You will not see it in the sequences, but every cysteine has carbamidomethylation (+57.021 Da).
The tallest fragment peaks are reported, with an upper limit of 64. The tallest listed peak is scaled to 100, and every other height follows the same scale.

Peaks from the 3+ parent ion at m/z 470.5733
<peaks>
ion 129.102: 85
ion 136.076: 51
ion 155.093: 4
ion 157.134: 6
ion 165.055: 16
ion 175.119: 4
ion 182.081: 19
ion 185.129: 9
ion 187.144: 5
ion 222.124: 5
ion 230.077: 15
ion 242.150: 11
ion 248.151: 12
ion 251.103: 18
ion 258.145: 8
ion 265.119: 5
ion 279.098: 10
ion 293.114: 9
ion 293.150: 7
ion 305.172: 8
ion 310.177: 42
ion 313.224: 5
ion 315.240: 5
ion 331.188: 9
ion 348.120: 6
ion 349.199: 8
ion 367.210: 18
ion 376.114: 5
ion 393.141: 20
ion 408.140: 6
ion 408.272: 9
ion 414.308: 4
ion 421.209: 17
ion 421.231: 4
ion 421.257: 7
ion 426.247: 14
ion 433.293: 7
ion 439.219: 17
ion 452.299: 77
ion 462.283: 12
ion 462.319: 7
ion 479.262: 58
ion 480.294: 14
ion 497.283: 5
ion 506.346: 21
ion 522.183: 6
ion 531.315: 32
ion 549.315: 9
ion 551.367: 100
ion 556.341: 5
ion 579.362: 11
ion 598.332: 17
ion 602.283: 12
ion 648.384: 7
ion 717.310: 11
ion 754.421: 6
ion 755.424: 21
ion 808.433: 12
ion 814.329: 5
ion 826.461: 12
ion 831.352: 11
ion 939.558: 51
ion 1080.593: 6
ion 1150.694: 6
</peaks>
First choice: HKTIVNDYEKY
Chance of being right: 98%
Precursor mass error: -0.4 ppm
Bond coverage: 8 of 10
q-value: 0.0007
Species: Caenorhabditis elegans
Observed mass: 1408.698 Da
Order taken from the database: H1-T3
Annotation: [(136.076, "imm. Y"), (182.081, "y1"), (248.151, "b2-H2O"), (293.150, "y2-NH3"), (310.177, "y2"), (349.199, "b3-H2O"), (367.210, "b3"), (393.141, "internal-NDY"), (408.140, "internal-DYE"), (421.209, "y3-H2O"), (439.219, "y3"), (452.299, "a4"), (462.283, "b4-H2O"), (480.294, "b4"), (522.183, "internal-NDYE"), (551.367, "a5"), (579.362, "b5"), (602.283, "y4"), (717.310, "y5"), (808.433, "b7"), (814.329, "y6-NH3"), (831.352, "y6")]

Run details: Origin (species): Caenorhabditis elegans. Conditions of this sample: strain: syp-4::ha(ie29); gfp::cosa-1(meIs8); genotype: HA-tagged SYP-4, GFP-tagged COSA-1; material: meiotic nuclei from germline; time: young adult (48 hours after L1); medium: peptone-enriched nematode growth medium with E. coli OP50; treatment: bait: anti-HA antibody (SYP-4::HA); extract: anti-HA immunoprecipitation, in-gel digestion. Protease for the digest: chymotrypsin.